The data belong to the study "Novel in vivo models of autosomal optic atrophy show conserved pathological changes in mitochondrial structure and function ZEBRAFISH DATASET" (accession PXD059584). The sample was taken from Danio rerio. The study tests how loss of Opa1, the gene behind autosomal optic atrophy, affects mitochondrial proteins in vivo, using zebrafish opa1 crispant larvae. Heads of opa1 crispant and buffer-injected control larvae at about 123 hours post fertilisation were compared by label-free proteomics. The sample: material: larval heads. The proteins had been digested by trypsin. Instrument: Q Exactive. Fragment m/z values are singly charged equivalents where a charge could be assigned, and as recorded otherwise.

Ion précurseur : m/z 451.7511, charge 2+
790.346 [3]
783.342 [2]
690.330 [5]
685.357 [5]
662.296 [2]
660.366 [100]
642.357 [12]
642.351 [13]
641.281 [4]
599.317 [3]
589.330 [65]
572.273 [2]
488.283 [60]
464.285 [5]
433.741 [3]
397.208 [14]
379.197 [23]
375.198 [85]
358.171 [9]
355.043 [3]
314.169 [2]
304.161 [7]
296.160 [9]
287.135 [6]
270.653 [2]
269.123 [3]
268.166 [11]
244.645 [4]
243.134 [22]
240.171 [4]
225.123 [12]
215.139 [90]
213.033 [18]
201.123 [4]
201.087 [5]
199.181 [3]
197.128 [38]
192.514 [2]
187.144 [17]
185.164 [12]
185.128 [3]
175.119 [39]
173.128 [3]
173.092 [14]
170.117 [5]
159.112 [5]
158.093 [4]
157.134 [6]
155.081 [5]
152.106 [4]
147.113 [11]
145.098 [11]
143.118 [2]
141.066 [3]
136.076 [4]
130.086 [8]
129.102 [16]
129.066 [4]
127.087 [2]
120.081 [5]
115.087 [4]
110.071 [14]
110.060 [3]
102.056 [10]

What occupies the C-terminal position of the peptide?
Arginine [R].

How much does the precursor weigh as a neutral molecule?
Taking the proton mass 1.00728 off the m/z and then multiplying by 2 gives 901.488 Da.

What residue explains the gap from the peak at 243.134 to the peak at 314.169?
The match is alanine (A): gap 71.035, residue mass 71.037.

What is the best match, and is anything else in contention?
ELATIAER (very strong)

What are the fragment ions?
175.12 (y1) | 304.16 (y2) | 375.20 (y3) | 488.28 (y4) | 244.65 (y4²⁺) | 589.33 (y5) | 660.37 (y6) | 243.13 (b2) | 314.17 (b3) | 158.09 (y1-NH3) | 287.14 (y2-NH3) | 358.17 (y3-NH3) | 642.36 (y6-H2O) | 225.12 (b2-H2O) | 296.16 (b3-H2O) | 397.21 (b4-H2O) | 102.06 (a1) | 215.14 (a2) | 145.10 (internal-AT-CO) | 155.08 (internal-AT-H2O) | 157.13 (internal-LA-CO) | 173.09 (internal-AT) | 185.13 (internal-LA) | 201.09 (internal-AE)

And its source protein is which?
Fructose-bisphosphate aldolase B (aldob, Q8JH71), residues 15 to 22.

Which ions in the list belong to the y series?
y1, y2, y3, y4, y5 and y6.